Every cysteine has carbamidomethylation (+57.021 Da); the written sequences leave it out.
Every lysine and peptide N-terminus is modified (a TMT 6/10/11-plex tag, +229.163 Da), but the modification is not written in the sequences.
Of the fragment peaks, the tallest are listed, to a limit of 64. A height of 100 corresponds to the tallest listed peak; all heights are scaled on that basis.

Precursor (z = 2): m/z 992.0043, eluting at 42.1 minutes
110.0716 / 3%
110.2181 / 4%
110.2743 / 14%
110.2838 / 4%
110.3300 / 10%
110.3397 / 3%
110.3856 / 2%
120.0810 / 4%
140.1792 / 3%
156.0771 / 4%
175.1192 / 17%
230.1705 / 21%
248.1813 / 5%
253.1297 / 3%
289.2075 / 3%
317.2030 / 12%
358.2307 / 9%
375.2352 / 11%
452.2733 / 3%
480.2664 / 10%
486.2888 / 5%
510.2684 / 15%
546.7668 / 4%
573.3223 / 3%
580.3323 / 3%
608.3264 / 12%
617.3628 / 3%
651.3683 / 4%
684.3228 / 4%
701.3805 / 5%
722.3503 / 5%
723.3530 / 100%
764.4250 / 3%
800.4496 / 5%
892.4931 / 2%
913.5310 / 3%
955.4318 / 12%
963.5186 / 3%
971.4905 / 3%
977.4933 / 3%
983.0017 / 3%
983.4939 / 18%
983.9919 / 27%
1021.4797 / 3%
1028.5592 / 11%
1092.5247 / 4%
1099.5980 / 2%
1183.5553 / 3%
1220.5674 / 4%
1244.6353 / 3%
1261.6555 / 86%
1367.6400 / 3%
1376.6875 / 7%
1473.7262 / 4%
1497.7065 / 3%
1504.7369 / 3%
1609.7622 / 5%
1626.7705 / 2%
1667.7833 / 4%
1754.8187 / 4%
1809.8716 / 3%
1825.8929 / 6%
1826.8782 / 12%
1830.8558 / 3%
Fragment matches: y1 +R = 175.12, y4 +SFT = 510.27, y8 = 955.43, y10 +LD = 1183.56, y13 +SQV = 1497.71, b1 +Q = 358.23, b2 +Q = 486.29, b3 +S = 573.32, b4 +Q = 701.38, b5 +V = 800.45, b6 +L = 913.53, b7 +D = 1028.56, b8 +A = 1099.60, b11 +MQD = 1473.73, F immonium = 120.08, whole tag = 230.17
Assignment: QQSQVLDAMQDSFTR [90%]
Modified residues: only the fixed ones | Elemental formula: C80[13C]4H136N23[15N]O29S | Calculated monoisotopic mass: 1981.9730 Da | Intensity explained: 21% | Bonds covered: 10 of 14 | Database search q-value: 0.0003 | Neutral mass: 1981.994 Da | Residues the ladder does not order: M9-D11, S12-T14

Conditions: Organism(s): Rattus norvegicus. Conditions of this sample: material: adenohypophysis; multiplexed conditions: negative control and GnRH (gonadorelin) treated. Cleaved with trypsin. Setup: Q Exactive HF, HCD.